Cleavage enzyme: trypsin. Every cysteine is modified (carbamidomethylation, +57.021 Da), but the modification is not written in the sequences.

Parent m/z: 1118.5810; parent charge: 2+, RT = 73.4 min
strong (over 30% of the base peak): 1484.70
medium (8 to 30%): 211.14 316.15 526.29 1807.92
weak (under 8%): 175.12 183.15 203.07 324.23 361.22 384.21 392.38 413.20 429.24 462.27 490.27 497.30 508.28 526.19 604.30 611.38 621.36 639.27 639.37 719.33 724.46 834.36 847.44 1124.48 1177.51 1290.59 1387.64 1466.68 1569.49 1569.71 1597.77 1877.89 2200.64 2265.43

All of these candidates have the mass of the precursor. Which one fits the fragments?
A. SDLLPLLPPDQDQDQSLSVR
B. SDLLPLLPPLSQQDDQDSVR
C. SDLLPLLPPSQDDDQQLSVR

(B)
Matched b and y ions by option: 12 for A, 16 for B and 12 for C.

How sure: 0.99
Fragment matches:
m/z 175.12: y1
m/z 361.22: y3
m/z 604.30: y5
m/z 719.33: y6
m/z 834.36: y7
m/z 1177.51: y10
m/z 1290.59: y11
m/z 1387.64: y12
m/z 1484.70: y13
m/z 1597.77: y14
m/z 1807.92: y16
m/z 203.07: b2
m/z 316.15: b3
m/z 429.24: b4
m/z 526.29: b5
m/z 639.37: b6
m/z 1466.68: y13-H2O
m/z 508.28: b5-H2O
m/z 621.36: b6-H2O
m/z 611.38: a6
m/z 183.15: int. LP-CO
m/z 211.14: int. LP
m/z 324.23: int. LLP